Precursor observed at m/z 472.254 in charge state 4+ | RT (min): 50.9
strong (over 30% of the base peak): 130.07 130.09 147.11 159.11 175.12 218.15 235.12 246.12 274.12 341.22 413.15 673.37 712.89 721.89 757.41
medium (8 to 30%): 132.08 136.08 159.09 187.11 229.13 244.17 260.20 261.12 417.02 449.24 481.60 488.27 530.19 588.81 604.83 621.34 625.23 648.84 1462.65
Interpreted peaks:
* 147.11 = y1+
* 218.15 = y2+
* 621.34 = y6+
* 604.83 = y11++
* 673.37 = y12++
* 449.24 = y12+++
* 721.89 = y13++
* 481.60 = y13+++
* 757.41 = y14++
* 187.11 = b2+
* 130.09 = y1-NH3+
* 712.89 = y13-H2O++
* 159.11 = a2+
* 235.12 = int. PH
* 246.12 = int. SW-CO
* 274.12 = int. SW
* 159.09 = immonium W
Peptide: VSWAPHTTEKKQGAFAK
Certainty: firm, 99%
Modified residues: none; Calculated monoisotopic mass: 1884.9846 Da; Intensity explained: 63%; From protein: Uncharacterized protein (C3747_18g1345c, A0A2V2XAL5); Location: 43-59; Organism: Trypanosoma cruzi; Measured neutral mass: 1884.987 Da; Residues whose order the peaks leave open: V1-S2, T7-K11, Q12-F15

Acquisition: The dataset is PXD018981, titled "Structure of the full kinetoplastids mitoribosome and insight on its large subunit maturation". The study's record names Leishmania tarentolae and Trypanosoma cruzi cruzi. The digest was prepared with trypsin. These spectra were measured on Q Exactive.